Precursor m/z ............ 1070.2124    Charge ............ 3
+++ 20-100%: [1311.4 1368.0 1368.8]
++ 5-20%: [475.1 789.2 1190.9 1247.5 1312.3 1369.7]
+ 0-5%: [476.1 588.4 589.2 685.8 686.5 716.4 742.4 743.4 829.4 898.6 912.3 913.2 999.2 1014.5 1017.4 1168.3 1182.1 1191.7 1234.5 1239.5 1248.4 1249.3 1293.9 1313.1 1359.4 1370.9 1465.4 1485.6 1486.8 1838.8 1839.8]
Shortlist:
* [+229.1629]-EVNGLPIMESNYFDPSK[+229.1629]IQLPEDD | probable
Modifications: a TMT 6/10/11-plex tag on the N-terminus and a TMT 6/10/11-plex tag on K17 | Theoretical neutral mass: 3207.6051 Da | Error: +3.2 ppm | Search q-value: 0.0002 | From protein: NADH dehydrogenase [ubiquinone] 1 beta subcomplex subunit 11, mitochondrial (Ndufb11, O09111) | Position in protein: 128-151 | Taxon: Mus musculus | Precursor neutral mass: 3207.615 Da
Fragment assignments: {"475.1": "y(4)", "476.1": "y(4) 13C", "588.4": "y(5)", "589.2": "y(5) 13C", "716.4": "y(6)", "742.4": "b(5)", "789.2": "b(12)^2", "829.4": "y(7)", "1190.9": "b(17)^2", "1234.5": "y(19)^2", "1247.5": "b(18)^2", "1311.4": "b(19)^2", "1368.0": "b(20)^2"}

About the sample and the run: Source organism: Mus musculus. For digestion, trypsin was used. Data were collected with CID fragmentation on LTQ Orbitrap Velos. Expect fragment mass errors of up to 0.5 m/z.